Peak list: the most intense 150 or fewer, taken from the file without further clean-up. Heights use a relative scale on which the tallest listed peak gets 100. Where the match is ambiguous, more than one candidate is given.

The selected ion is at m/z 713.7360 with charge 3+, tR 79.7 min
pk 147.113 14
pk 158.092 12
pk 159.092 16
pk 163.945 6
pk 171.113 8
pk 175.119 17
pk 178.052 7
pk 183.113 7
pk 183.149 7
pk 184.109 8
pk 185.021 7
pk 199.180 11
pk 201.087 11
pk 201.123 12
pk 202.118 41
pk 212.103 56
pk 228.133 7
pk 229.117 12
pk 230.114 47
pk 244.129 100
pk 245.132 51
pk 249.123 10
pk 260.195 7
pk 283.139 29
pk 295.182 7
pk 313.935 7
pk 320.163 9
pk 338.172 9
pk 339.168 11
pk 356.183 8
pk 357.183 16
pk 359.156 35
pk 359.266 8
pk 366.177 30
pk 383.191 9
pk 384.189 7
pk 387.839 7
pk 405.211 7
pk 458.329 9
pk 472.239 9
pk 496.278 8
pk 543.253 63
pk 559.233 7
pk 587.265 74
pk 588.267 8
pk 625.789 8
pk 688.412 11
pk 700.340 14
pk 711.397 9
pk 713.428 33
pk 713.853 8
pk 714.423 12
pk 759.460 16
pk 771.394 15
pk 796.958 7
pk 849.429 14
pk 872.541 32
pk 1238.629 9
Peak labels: y1 (147.113) | y2 (260.195) | y3 (359.266) | y4 (458.329) | y6 (688.412) | y7 (759.460) | y8 (872.541) | b2 (230.114) | b3 (359.156) | b4 (472.239) | b5 (587.265) | b6 (700.340) | b7 (771.394) | b2-H2O (212.103) | a2 (202.118) | int TV-H2O (183.113) | int AE (201.087) | int TV (201.123) | int LD (229.117) | int APN (283.139) | int PNAT (384.189) | b5 isotope (588.267)
Top candidate: [Carbamidomethyl]-TAELDIAPNATLLAETVVLK, probability 75%
Observed mass: 2138.186 Da

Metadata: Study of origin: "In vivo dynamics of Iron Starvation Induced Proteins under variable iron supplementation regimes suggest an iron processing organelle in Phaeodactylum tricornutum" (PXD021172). The sample analysed here came from Phaeodactylum tricornutum. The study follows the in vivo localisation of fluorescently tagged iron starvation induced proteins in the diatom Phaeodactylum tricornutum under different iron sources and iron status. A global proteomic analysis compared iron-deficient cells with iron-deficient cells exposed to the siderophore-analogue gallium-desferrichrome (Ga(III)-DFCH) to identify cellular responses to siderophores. enzyme=trypsin. The spectra were recorded on Q Exactive Plus.